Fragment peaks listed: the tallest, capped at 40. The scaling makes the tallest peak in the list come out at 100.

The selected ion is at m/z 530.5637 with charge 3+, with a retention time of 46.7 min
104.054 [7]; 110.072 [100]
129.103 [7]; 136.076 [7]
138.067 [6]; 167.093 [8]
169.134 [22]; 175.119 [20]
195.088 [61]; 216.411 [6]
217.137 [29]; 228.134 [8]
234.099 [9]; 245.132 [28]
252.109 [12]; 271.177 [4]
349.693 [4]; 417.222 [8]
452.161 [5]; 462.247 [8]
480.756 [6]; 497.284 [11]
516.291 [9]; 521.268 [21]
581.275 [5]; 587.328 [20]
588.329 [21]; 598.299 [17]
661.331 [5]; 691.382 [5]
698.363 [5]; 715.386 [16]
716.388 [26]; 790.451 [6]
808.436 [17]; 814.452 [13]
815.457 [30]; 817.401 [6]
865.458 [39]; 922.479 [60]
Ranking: none found

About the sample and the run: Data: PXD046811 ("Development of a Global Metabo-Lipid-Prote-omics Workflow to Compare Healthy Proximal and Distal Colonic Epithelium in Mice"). The sample is from Mus musculus. Experimental condition: genotype: wild type; health: healthy. The sample was digested using trypsin. The instrument in this experiment was Q Exactive HF-X; ions were fragmented by HCD.